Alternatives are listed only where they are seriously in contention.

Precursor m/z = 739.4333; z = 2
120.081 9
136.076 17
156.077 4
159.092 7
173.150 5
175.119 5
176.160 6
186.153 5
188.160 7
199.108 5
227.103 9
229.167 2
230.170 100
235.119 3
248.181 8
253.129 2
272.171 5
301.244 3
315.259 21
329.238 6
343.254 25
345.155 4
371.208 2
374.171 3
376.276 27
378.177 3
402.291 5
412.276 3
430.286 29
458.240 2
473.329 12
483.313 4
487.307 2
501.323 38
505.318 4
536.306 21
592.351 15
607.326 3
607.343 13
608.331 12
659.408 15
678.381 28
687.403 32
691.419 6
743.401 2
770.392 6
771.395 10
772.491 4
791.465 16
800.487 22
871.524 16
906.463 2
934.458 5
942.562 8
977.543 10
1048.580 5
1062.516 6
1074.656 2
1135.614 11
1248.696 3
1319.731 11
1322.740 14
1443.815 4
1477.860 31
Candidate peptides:
1. (+229.16)-LSAWLAAC(+57.02)K(+229.16)	very high, 99%
Modifications: a TMT 6/10/11-plex tag on the N-terminus, carbamidomethylation on C8 and a TMT 6/10/11-plex tag on K9
Formula: C62[13C]8H114N14[15N]2O16S
Mass error: -0.5 ppm
Backbone bonds with an ion: 8 of 8
Measured neutral mass: 1476.852 Da
Order not shown by the fragments: none
Identified fragments: 159.092: immonium W, 230.170: tag ion, 315.259: a1, 343.254: b1, 345.155: int(SAW), 371.208: int(AWL), 376.276: y1, 402.291: a2, 412.276: b2-H2O, 430.286: b2, 458.240: int(SAWL), 473.329: a3, 483.313: b3-H2O, 501.323: b3, 536.306: y2, 607.343: y3, 659.408: a4, 678.381: y4, 687.403: b4, 772.491: a5, 791.465: y5, 800.487: b5, 871.524: b6, 942.562: b7, 977.543: y6, 1048.580: y7, 1135.614: y8, 1477.860: precursor

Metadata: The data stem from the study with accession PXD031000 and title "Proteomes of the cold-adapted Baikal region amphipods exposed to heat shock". Conditions of this sample: organism: Eulimnogammarus cyaneus; material: whole body; mixed conditions: heat shock (24.6 °C, 24 h), control 6 °C before and after exposition, pooled reference. Peptides were produced with trypsin as the protease. Instrument: Q Exactive. Processing: isotope clusters collapsed and converted to charge 1; other peaks left as measured.